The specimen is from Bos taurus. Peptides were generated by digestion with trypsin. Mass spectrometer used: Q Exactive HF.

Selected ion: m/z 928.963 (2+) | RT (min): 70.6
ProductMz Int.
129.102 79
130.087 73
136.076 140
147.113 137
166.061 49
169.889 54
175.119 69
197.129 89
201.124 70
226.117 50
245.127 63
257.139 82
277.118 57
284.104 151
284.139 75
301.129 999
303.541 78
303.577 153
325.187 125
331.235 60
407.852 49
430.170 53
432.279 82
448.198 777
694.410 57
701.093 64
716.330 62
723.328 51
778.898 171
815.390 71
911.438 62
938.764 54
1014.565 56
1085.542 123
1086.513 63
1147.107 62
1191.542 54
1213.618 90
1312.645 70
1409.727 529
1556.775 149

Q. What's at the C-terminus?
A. That is lysine (K).

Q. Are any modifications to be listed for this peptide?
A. No.

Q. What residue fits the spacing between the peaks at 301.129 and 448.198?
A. Observed 147.069, residue mass 147.068, matched to phenylalanine (F).

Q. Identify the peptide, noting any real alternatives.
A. YHFPVQFEDVYTALK
Confidence in the match: firm, 99%
Other possibilities: none close

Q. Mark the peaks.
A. 301.129 (b2), 448.198 (b3), 1409.727 (y12), 778.898 (y13(2+)), 1556.775 (y13), 136.076 (Imm-Y), 147.113 (y1), 325.187 (internal-PVQ), 1085.542 (y9), 1213.618 (y10), 197.129 (internal-PV), 432.279 (y4), 129.102 (y1-18), 130.087 (y1-17), 245.127 (internal-FP), 331.235 (y3), 694.410 (y6), 277.118 (internal-FE)